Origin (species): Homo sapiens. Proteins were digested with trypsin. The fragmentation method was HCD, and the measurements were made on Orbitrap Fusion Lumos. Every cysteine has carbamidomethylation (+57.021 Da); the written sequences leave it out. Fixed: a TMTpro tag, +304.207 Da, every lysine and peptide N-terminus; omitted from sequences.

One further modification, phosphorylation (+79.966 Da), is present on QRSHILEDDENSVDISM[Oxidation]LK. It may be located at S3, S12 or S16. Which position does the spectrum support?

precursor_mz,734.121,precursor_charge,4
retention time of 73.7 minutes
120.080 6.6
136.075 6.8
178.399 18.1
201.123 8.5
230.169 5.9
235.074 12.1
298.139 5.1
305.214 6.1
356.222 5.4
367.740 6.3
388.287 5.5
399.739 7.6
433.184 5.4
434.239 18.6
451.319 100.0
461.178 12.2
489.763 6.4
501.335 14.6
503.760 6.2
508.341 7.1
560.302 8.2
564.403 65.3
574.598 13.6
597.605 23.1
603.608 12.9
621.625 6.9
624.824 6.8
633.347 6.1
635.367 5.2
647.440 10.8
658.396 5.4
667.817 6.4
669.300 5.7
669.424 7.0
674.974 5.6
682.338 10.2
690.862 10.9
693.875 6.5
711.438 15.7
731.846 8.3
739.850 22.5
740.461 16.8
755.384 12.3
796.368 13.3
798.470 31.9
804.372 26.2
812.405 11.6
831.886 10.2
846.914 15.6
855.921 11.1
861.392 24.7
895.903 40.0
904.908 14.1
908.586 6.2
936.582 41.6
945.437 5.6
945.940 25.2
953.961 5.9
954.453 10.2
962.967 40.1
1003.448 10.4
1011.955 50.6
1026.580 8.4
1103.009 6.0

ion(s): b9²⁺ at 739.850, b10²⁺ at 804.372 and b11²⁺ at 861.392 | fits: S3 | does not fit: S12. On the basis of y4 at 798.470, b10²⁺ at 804.372 and b14²⁺ at 1011.955, the site that fits is S3, not S16. The site of modification is S3; the peptide is QRS[Phospho]HILEDDENSVDISM[Oxidation]LK.

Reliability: 0.99
Fragment ions: y1 = 451.319, y2 = 564.403, y3 = 711.438, y3²⁺ = 356.222, y4 = 798.470, y4²⁺ = 399.739, y6 = 1026.580, b5²⁺ = 503.760, b6²⁺ = 560.302, b7²⁺ = 624.824, b8²⁺ = 682.338, b9²⁺ = 739.850, b10²⁺ = 804.372, b11²⁺ = 861.392, b11³⁺ = 574.598, b12²⁺ = 904.908, b12³⁺ = 603.608, b14²⁺ = 1011.955, b14³⁺ = 674.974, y3-CH4SO = 647.440, y4-CH4SO²⁺ = 367.740, b3-H3PO4 = 658.396, b8-H3PO4²⁺ = 633.347, b9-H3PO4²⁺ = 690.862, b10-H3PO4²⁺ = 755.384, b11-H3PO4²⁺ = 812.405, b12-H3PO4²⁺ = 855.921, b12-H2O²⁺ = 895.903, b13-H2O²⁺ = 945.437, b14-H3PO4²⁺ = 962.967, b14-NH3²⁺ = 1003.448, b16-H2O²⁺ = 1103.009, IS internal = 201.123, SM[Oxidation] internal = 235.074, intact tag = 305.214